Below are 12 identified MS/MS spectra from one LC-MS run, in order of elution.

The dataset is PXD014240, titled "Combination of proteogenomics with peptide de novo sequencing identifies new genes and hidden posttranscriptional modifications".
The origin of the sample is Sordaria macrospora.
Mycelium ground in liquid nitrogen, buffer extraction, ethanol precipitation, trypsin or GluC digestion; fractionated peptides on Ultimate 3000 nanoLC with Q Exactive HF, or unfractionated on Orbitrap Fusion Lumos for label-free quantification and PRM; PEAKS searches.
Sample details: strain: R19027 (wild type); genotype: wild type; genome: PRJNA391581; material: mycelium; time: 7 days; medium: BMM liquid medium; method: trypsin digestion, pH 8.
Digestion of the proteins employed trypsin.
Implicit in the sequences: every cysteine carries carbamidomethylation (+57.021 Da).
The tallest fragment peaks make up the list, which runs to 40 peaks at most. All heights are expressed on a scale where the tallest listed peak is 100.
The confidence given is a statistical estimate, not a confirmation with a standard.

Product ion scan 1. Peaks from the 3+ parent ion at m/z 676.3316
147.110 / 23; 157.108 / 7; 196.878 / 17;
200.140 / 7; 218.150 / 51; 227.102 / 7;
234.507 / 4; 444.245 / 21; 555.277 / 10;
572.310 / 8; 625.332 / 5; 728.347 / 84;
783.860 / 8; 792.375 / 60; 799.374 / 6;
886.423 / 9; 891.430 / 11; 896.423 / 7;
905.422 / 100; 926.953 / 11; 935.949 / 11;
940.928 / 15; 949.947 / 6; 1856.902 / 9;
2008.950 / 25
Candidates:
* RPLEESSSPSRNDQPEAK (prob. 90%)
Bonds covered: 7 of 17
Organism: Sordaria macrospora
Precursor neutral mass: 2025.973 Da
Stretches of unproven order: P2-E5, P9-D13, P15-E16
Labelled peaks:
905.42  b16 2+
728.35  b13 2+
792.38  b14 2+
218.15  y2
147.11  y1
444.25  y4
940.93  b17 2+
926.95  y17-H2O 2+
935.95  y17 2+
555.28  y5-NH3
886.42  b8
572.31  y5
783.86  b14-NH3 2+
200.14  y2-H2O
227.10  internal PE
896.42  b16-H2O 2+
625.33  b5

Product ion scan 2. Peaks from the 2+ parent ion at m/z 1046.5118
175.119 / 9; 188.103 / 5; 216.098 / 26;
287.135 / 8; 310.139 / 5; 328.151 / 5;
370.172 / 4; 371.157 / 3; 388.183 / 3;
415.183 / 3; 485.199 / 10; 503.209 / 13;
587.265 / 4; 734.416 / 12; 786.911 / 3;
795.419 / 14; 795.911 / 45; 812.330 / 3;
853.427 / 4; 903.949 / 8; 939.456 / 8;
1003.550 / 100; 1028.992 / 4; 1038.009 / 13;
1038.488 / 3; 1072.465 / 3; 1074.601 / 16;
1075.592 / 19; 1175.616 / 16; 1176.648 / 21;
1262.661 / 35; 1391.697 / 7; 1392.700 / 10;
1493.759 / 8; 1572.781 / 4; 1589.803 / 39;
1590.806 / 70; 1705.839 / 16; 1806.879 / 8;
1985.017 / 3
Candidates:
* NTATDPTESTAPTASATATKR (prob. 99%)
Bonds covered: 10 of 20
Organism: Sordaria macrospora
Precursor neutral mass: 2091.009 Da
Stretches of unproven order: N1-T2, P6-T7, S9-T10, P12-A14, S15-K20
Labelled peaks:
1003.55  y10
1590.81  y16 isotope
1589.80  y16
1262.66  y13
216.10  b2
1074.60  y11
795.42  y16 2+
1038.01  precursor-NH3 2+
503.21  b5
734.42  y7
1392.70  y14 isotope
485.20  b5-H2O
175.12  y1
287.14  b3
1391.70  y14
188.10  a2
328.15  internal PTE
310.14  internal PTE-H2O
1572.78  y16-NH3
370.17  b4-H2O
587.27  internal PTESTA
388.18  b4
371.16  b4-NH3
415.18  internal TDPT
812.33  b8-H2O

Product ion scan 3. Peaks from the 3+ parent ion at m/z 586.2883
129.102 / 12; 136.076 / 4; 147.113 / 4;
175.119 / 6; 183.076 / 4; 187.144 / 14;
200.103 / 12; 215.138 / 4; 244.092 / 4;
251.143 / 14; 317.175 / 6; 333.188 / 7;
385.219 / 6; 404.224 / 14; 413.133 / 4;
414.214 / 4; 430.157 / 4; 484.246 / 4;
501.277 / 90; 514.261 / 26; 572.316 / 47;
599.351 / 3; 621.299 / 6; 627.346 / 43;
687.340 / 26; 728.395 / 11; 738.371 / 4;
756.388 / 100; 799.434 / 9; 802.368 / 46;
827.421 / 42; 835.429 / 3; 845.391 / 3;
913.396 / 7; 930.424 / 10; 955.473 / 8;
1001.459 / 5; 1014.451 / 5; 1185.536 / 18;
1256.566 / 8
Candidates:
* RVEELEAQDDAPAASR (prob. 99%)
Bonds covered: 12 of 15
Organism: Sordaria macrospora
Precursor neutral mass: 1755.843 Da
Stretches of unproven order: R1-E3, A14-S15
Labelled peaks:
756.39  b6
501.28  y5
572.32  y6
802.37  y8
627.35  b5
827.42  b7
687.34  y7
514.26  b4
1185.54  b10
251.14  y5 2+
404.22  y4
200.10  internal AQ
728.40  a6
930.42  y9
799.43  a7
955.47  b8
1256.57  b11
913.40  y9-NH3
333.19  y3
385.22  b3
175.12  y1
1001.46  y10
484.25  y5-NH3
430.16  internal AQDD
414.21  b7 2+
738.37  b6-H2O
244.09  internal QD
599.35  a5

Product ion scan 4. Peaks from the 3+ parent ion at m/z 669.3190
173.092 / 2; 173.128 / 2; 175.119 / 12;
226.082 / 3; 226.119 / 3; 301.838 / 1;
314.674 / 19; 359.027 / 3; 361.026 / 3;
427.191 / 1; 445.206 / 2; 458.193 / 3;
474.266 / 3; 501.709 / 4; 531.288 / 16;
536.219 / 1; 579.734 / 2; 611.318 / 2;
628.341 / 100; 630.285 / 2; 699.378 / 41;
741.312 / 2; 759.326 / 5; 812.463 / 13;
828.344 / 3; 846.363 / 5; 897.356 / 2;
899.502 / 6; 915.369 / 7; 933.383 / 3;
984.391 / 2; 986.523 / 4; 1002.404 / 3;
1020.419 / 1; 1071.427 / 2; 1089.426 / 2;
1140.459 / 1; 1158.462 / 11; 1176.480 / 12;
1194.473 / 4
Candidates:
* ATGSQGQESSSSSIAPGALDR (prob. 99%)
Bonds covered: 14 of 20
Organism: Sordaria macrospora
Precursor neutral mass: 2004.935 Da
Stretches of unproven order: A1-T2, G3-Q5, G6-Q7, A18-D20
Labelled peaks:
628.34  y6
699.38  y7
314.67  y6 2+
531.29  y5
812.46  y8
1176.48  b13-H2O
175.12  y1
915.37  b10-H2O
899.50  y9
846.36  b9
759.33  b8
986.52  y10
1194.47  b13
828.34  b9-H2O
933.38  b10
474.27  y4
1002.40  b11-H2O
226.12  internal APG
445.21  b5
173.09  b2
611.32  y6-NH3
630.29  b7
741.31  b8-H2O
1020.42  b11
427.19  b5-H2O

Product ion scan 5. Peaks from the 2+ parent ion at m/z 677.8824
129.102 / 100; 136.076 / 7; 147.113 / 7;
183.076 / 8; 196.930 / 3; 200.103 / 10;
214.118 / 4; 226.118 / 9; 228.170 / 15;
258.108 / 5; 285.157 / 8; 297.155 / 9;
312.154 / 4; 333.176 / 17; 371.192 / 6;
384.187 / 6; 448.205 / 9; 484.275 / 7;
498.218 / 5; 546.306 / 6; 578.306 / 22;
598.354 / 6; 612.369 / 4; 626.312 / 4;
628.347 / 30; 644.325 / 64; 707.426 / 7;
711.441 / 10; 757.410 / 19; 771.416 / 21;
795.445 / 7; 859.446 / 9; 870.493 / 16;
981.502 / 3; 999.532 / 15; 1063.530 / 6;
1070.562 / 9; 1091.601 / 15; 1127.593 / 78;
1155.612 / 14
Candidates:
* VKGAELLPVDGEK (prob. 99%)
Bonds covered: 10 of 12
Organism: Sordaria macrospora
Precursor neutral mass: 1353.750 Da
Stretches of unproven order: P8-V9, G11-E12
Labelled peaks:
129.10  y1-H2O
1127.59  y11
644.33  y6
628.35  y12 2+
757.41  y7
333.18  y3
870.49  y8
228.17  b2
999.53  y9
711.44  b7
448.21  y4
1070.56  y10
147.11  y1
371.19  internal GAEL
598.35  b6
258.11  internal GAE
498.22  internal PVDGE
312.15  internal PVD
626.31  y6-H2O

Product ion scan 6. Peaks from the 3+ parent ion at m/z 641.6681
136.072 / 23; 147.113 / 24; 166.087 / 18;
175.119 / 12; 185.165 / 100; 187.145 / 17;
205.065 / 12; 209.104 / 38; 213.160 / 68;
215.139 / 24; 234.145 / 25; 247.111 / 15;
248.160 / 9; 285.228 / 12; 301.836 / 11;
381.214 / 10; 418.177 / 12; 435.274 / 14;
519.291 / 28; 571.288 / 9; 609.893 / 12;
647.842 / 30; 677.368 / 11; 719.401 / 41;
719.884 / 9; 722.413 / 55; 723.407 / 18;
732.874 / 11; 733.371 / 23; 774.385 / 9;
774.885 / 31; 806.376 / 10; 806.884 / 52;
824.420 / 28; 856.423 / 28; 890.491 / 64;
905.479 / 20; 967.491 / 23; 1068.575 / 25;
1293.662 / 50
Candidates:
* VLVM(+15.99)GNPESTKQELFSK (prob. 99%)
Bonds covered: 7 of 16
Organism: Sordaria macrospora
Precursor neutral mass: 1921.982 Da
Stretches of unproven order: V1-L2, V3-M4, G5-N6, P7-E8, S9-L14
Labelled peaks:
185.17  a2
213.16  b2
1293.66  y11
856.42  b8
234.15  y2
147.11  y1
418.18  internal VM(+15.99)GN
732.87  y13 2+
381.21  y3

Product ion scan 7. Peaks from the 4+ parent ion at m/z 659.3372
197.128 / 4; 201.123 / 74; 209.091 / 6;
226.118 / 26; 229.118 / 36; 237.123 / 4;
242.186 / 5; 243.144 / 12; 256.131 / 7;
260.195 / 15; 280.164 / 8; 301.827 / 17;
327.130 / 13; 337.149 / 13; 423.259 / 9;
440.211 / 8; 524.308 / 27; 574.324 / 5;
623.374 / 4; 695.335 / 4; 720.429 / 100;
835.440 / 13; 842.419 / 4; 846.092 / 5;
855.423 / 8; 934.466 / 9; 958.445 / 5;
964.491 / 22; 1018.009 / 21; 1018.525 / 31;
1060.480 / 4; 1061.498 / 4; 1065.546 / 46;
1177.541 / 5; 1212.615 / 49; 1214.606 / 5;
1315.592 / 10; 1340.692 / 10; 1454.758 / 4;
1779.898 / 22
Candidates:
* VEENKPASPNDLKFTEDPVTYIK (prob. 99%)
Bonds covered: 13 of 22
Organism: Sordaria macrospora
Precursor neutral mass: 2633.320 Da
Stretches of unproven order: V1-E2, E3-K5, P6-S8, P9-L12, I22-K23
Labelled peaks:
720.43  y6
201.12  a2
1212.62  y10
1065.55  y9
229.12  b2
524.31  y4
1779.90  y15
964.49  y8
1018.01  y18 2+
260.20  y2
327.13  internal PND
835.44  y7
243.14  internal NK
1340.69  y11
934.47  b9-H2O
423.26  y3
440.21  internal PNDL
855.42  b8
256.13  internal PAS
574.32  internal PVTYI
242.19  y2-H2O
623.37  y5
197.13  internal PV

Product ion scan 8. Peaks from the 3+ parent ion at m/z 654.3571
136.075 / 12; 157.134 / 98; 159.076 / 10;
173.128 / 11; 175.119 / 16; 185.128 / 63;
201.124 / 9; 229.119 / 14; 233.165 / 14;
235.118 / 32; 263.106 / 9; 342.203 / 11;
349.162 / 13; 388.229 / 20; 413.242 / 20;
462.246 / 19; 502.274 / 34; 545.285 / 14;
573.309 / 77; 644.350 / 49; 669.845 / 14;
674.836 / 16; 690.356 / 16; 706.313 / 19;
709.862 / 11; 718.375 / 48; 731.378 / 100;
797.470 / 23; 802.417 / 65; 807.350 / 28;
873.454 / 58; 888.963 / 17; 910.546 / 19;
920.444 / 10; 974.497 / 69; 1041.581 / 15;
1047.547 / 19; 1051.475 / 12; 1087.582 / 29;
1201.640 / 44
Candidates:
* ALIDIPHNLTAASAANGGVR (prob. 99%)
Bonds covered: 15 of 19
Organism: Sordaria macrospora
Precursor neutral mass: 1960.049 Da
Stretches of unproven order: A1-L2, I3-D4, G17-V19
Labelled peaks:
731.38  y8
157.13  a2
573.31  y6
974.50  y11
802.42  y9
185.13  b2
873.45  y10
644.35  y7
718.38  y15 2+
1201.64  y13
502.27  y5
235.12  internal PH
1087.58  y12
388.23  y4
413.24  b4
462.25  internal IPHN
888.96  y18 2+
175.12  y1
229.12  internal ID
669.85  y14 2+
349.16  internal PHN
709.86  y15-NH3 2+
342.20  internal LID
159.08  internal AS
201.12  internal ID-CO

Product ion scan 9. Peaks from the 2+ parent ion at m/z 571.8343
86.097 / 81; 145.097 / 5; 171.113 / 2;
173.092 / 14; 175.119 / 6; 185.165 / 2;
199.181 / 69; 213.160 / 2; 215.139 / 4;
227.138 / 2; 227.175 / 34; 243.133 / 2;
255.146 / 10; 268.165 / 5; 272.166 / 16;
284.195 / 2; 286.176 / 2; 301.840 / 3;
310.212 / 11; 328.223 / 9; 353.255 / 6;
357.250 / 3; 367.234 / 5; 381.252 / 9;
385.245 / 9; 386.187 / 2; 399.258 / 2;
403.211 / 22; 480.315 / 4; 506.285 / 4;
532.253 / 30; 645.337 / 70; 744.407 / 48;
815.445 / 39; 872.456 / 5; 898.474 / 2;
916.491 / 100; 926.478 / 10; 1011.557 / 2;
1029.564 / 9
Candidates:
* ILTAVLEMPR (prob. 99%)
Bonds covered: 8 of 9
Organism: Sordaria macrospora
Precursor neutral mass: 1141.654 Da
Stretches of unproven order: M8-P9
Labelled peaks:
916.49  y8
86.10  imm L/I
645.34  y5
199.18  a2
744.41  y6
815.45  y7
227.18  b2
532.25  y4
403.21  y3
173.09  internal TA
310.21  b3-H2O
255.15  y2-NH3
385.25  internal LTAV
1029.56  y9
328.22  b3
381.25  b4-H2O
175.12  y1
145.10  internal TA-CO
268.17  internal LTA-H2O
506.29  y9-H2O 2+
215.14  internal LT
480.32  b5-H2O
243.13  internal LE
898.47  y8-H2O
386.19  y3-NH3
284.20  internal AVL
185.17  internal VL-CO
1011.56  y9-H2O
213.16  internal VL
399.26  b4
171.11  internal AV
286.18  internal LTA

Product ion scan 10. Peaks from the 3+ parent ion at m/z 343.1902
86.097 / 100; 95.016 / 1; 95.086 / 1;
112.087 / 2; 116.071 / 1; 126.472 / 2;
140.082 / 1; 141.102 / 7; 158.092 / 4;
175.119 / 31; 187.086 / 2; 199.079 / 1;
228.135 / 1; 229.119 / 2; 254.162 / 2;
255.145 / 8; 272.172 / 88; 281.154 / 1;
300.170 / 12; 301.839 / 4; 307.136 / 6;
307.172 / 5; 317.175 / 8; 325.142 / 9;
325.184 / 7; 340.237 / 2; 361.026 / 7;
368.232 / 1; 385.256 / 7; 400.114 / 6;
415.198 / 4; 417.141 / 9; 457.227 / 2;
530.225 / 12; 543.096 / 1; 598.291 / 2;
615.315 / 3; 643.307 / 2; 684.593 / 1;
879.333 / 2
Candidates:
* LWDDLLPR (prob. 99%)
Bonds covered: 6 of 7
Organism: Sordaria macrospora
Precursor neutral mass: 1026.549 Da
Stretches of unproven order: L1-W2
Labelled peaks:
86.10  imm L/I
272.17  y2
175.12  y1
300.17  b2
530.23  b4
417.14  internal WDD
255.15  y2-NH3
385.26  y3
415.20  b3
158.09  y1-NH3
615.32  a5
457.23  internal DDLL
254.16  y2-H2O
112.09  imm R-NH3
643.31  b5
229.12  internal DL
368.23  y3-NH3

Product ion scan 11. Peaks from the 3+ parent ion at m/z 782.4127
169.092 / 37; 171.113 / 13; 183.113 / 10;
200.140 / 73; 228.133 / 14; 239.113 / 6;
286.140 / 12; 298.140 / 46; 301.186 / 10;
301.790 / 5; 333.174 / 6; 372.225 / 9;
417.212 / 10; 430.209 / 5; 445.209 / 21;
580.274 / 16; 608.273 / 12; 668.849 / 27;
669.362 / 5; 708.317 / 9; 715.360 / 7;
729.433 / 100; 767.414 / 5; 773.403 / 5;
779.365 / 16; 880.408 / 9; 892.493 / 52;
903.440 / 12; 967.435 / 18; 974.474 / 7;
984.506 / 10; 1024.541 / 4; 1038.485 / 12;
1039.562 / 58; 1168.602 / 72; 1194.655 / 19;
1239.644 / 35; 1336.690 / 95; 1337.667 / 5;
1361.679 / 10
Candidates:
* AVDFLTVHTPLLASTADM(+15.99)IGEK (prob. 90%)
Bonds covered: 10 of 21
Organism: Sordaria macrospora
Precursor neutral mass: 2344.216 Da
Stretches of unproven order: A1-V2, F4-T9, P10-L11, D17-I19, G20-K22
Labelled peaks:
1194.66  b11
967.44  y9
779.37  y7
171.11  b2
286.14  b3
1038.49  y10
903.44  y9-CH4SO
984.51  b9
1361.68  y13
708.32  y6
880.41  y8
715.36  y7-CH4SO
974.47  y10-CH4SO
333.17  y3
Likely co-fragmented peptide: NIPAEFYPFIAGPK (2+), giving b2 228.13, y3 301.19, y4 372.23, y7 729.43, y8 892.49, y9 1039.56, y10 1168.60, y11 1239.64, y12 1336.69

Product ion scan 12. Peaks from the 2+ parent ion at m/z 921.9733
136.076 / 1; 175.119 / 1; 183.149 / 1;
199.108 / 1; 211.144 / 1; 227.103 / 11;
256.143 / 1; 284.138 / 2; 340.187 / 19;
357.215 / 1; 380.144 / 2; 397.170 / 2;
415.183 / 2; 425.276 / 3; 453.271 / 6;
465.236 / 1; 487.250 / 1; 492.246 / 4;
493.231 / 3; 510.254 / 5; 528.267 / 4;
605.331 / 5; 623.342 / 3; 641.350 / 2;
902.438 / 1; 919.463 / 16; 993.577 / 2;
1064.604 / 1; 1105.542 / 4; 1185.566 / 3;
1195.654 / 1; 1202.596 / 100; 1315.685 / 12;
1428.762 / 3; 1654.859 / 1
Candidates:
* STPELLPWPSNGLFER (prob. 90%)
Bonds covered: 7 of 15
Organism: Sordaria macrospora
Precursor neutral mass: 1841.932 Da
Stretches of unproven order: S1-T2, P3-E4, P9-E15
Labelled peaks:
1202.60  y10
340.19  internal PEL
919.46  y8
1315.69  y11
227.10  internal PE
453.27  internal PELL
510.25  b5-H2O
528.27  b5
1105.54  y9
1428.76  y12
623.34  b6-H2O
1185.57  y10-NH3
284.14  internal PW
415.18  b4
397.17  b4-H2O
641.35  b6
1654.86  y14
199.11  internal TP
175.12  y1
256.14  internal PW-CO
902.44  y8-NH3
211.14  internal LP
183.15  internal LP-CO